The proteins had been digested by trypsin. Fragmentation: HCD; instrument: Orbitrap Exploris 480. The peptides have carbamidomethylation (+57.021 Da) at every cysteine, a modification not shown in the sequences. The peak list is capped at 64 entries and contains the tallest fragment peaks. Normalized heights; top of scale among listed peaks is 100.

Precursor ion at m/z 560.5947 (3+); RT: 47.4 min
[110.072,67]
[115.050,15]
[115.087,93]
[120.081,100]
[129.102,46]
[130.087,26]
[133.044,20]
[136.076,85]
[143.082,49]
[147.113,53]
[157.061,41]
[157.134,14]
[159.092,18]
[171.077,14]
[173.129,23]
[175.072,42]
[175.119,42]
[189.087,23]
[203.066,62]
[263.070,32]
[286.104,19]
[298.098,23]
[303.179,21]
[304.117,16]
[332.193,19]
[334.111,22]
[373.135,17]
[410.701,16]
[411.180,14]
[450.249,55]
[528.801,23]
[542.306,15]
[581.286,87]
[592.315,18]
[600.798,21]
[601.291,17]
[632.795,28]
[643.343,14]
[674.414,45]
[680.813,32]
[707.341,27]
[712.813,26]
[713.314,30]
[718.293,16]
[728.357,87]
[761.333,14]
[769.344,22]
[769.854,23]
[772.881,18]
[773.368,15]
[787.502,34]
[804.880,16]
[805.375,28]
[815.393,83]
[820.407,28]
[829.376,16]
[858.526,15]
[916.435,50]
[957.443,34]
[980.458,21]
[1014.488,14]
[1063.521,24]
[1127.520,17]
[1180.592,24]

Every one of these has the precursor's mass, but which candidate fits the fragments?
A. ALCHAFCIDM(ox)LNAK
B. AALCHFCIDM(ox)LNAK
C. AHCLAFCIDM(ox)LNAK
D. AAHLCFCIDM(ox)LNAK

B
The counts of b and y ions that match are 7 for A, 11 for B, 7 for C and 9 for D.

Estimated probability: 99%
Labelled peaks: immonium H (110.072) | a2 (115.087) | immonium F (120.081) | y1-18 (129.102) | y1-17 (130.087) | immonium C(cam) (133.044) | b2 (143.082) | y1 (147.113) | y3 (332.193) | int. LCH (411.180) | y5 (592.315) | y10-64(2+) (600.798) | y10(2+) (632.795) | y6-64 (643.343) | y11-64(2+) (680.813) | y6 (707.341) | y11(2+) (712.813) | y11(2+) 13C (713.314) | y12(2+) (769.344) | y13(2+) (804.880) | y13(2+) 13C (805.375) | y8 (980.458) | y9-64 (1063.521) | y9 (1127.520)
Likely also present: SDTSFMFQR, 2+, precursor 559.75. Ions: y1 (175.119) | b2 (203.066) | y2 (303.179) | b3 (304.117) | y3 (450.249) | y4 (581.286) | y5 (728.357) | y6 (815.393) | y7 (916.435)